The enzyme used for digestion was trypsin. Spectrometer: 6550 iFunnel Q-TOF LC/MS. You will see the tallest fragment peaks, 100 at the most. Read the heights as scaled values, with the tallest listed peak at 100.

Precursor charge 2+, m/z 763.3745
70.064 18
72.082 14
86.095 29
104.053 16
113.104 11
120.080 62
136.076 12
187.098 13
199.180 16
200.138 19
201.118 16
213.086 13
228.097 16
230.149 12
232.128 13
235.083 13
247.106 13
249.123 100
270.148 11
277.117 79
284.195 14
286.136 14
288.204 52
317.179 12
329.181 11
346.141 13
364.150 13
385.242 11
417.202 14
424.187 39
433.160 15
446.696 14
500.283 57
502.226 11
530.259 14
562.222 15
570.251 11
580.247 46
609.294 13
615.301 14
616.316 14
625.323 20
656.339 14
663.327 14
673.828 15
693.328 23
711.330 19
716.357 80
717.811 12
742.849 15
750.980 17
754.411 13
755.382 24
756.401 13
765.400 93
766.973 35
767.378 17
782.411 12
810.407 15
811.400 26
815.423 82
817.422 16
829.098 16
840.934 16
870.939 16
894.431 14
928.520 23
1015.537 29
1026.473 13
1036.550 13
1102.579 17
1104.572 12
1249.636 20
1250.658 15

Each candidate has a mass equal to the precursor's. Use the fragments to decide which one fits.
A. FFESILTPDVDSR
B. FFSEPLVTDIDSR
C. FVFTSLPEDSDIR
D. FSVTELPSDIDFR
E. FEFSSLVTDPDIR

E. A count of matched b and y ions gives 4 for A, 2 for B, 1 for C, 0 for D and 15 for E.

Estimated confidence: 0.99
Peak assignments: 288.204 -> y2, 500.283 -> y4, 615.301 -> y5, 716.357 -> y6, 815.423 -> y7, 928.520 -> y8, 1015.537 -> y9, 1102.579 -> y10, 1249.636 -> y11, 625.323 -> y11++, 277.117 -> b2, 424.187 -> b3, 711.330 -> b6, 810.407 -> b7, 1026.473 -> b9, 616.316 -> y11-H2O++, 580.247 -> b5-H2O, 693.328 -> b6-H2O, 249.123 -> a2, 782.411 -> a7, 213.086 -> int(DP), 346.141 -> int(EFS-H2O), 364.150 -> int(EFS), 70.064 -> immonium P, 72.082 -> immonium V, 86.095 -> immonium L/I, 120.080 -> immonium F